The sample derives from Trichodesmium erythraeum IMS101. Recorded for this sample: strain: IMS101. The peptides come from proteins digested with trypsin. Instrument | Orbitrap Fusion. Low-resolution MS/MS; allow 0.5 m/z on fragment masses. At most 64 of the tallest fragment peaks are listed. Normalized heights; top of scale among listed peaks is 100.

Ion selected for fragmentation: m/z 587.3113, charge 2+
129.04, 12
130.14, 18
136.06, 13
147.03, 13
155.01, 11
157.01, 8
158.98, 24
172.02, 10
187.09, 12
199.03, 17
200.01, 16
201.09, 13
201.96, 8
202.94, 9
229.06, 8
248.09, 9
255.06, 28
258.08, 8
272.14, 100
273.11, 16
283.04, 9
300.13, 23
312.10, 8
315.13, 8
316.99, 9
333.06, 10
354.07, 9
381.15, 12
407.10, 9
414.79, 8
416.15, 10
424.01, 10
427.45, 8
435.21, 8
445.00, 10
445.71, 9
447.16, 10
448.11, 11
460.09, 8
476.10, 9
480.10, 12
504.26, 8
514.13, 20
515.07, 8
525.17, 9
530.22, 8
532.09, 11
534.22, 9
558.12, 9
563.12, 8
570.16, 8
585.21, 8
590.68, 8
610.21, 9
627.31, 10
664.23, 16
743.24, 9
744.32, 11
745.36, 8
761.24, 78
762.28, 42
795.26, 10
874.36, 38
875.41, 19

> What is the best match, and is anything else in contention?
1. WILPTDAETK	99%

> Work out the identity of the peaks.
129.04 (y1-H2O) | 147.03 (y1) | 248.09 (y2) | 272.14 (a2) | 300.13 (b2) | 381.15 (y7 2+) | 448.11 (y4) | 563.12 (y5) | 664.23 (y6) | 743.24 (y7-H2O) | 761.24 (y7) | 762.28 (y7 iso1) | 874.36 (y8) | 875.41 (y8 iso1)

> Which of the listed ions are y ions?
y1, y2, y4, y5, y6, y7 and y8.

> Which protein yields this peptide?
Uncharacterized protein (Tery_4120, Q10X96), residues 478 to 487.

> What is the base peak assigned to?
m/z 272.14 is identified as a2, representing the first 2 residues (WI), charge 1+, minus CO.

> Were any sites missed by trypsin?
The peptide contains none.